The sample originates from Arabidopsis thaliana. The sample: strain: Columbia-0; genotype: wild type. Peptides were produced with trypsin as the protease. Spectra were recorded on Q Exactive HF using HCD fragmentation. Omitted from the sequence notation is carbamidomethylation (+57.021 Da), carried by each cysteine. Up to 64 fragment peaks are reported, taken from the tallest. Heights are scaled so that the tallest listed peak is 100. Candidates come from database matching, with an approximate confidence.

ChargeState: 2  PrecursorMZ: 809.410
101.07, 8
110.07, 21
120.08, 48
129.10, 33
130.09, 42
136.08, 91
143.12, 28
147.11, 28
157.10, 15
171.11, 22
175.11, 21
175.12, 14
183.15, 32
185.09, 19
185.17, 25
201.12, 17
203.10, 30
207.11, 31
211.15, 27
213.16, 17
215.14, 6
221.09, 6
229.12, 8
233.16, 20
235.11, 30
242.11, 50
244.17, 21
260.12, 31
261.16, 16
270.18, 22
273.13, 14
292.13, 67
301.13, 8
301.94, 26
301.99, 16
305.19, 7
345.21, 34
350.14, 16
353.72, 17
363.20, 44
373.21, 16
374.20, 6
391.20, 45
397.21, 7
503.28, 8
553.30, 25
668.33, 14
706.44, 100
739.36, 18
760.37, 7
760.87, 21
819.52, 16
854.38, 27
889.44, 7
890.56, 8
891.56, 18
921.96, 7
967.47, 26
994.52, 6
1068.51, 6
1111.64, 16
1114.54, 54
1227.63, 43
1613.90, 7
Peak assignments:
m/z 120.08: F immonium
m/z 129.10: y1-H2O+
m/z 130.09: y1-NH3+
m/z 136.08: Y immonium
m/z 147.11: y1+
m/z 207.11: a2+
m/z 235.11: b2+
m/z 270.18: int(GVI)
m/z 292.13: b3+
m/z 363.20: a4+
m/z 391.20: b4+
m/z 397.21: y3+
m/z 553.30: y5+
m/z 668.33: y6+
m/z 739.36: y7+
m/z 854.38: y8+
m/z 967.47: y9+
m/z 1114.54: y10+
m/z 1227.63: y11+
Peptide call: AYGVIFLDAN[Deamidated]GVSYK (0.99)
Molecular formula: C76H112N16O23
Theoretical neutral mass: 1616.8086 Da
Share of listed intensity explained: 45%
Cleavages seen: 11 of 14
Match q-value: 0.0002
Observed mass: 1616.805 Da